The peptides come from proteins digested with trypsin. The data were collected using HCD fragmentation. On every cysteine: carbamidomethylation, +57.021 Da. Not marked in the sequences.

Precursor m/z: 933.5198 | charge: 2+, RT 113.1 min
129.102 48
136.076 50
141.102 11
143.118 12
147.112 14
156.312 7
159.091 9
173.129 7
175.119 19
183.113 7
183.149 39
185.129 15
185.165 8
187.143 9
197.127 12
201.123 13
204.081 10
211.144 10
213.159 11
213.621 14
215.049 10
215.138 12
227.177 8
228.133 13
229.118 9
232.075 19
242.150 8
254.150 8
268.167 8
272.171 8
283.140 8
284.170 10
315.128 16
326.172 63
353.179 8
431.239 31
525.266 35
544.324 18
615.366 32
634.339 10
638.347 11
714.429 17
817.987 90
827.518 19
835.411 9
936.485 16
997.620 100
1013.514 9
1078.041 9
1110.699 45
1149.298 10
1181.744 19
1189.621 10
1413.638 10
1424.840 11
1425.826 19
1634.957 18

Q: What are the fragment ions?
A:
* 129.102 = y1-H2O
* 147.112 = y1
* 183.149 = int(PL-CO)
* 185.129 = int(AI)
* 185.165 = int(LV-CO)
* 201.123 = int(LD-CO)
* 204.081 = a2
* 211.144 = int(PL)
* 213.159 = int(LV)
* 227.177 = int(LL)
* 229.118 = int(LD)
* 232.075 = b2
* 242.150 = int(AIG)
* 284.170 = y2
* 315.128 = int(DQA)
* 326.172 = int(PLD)
* 431.239 = y3
* 525.266 = int(PLDQA)
* 544.324 = y4
* 615.366 = y5
* 638.347 = int(PLDQAI)
* 714.429 = y6
* 817.987 = y15(2+)
* 827.518 = y7
* 997.620 = y9
* 1110.699 = y10
* 1181.744 = y11
* 1424.840 = y13
* 1634.957 = y15

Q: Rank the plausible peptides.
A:
#1 ACPLDQAIGLLVAIFHK	99%

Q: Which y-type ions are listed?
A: y1, y2, y3, y4, y5, y6, y7, y9, y10, y11, y13 and y15.

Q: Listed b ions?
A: b2.

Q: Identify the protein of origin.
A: Protein S100-A6 (S100A6, P06703), residues 2 to 18.

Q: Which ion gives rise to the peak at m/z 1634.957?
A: Ion: y15. m/z: 1634.957. Corresponds to the last 15 residues (PLDQAIGLLVAIFHK), charge 1+.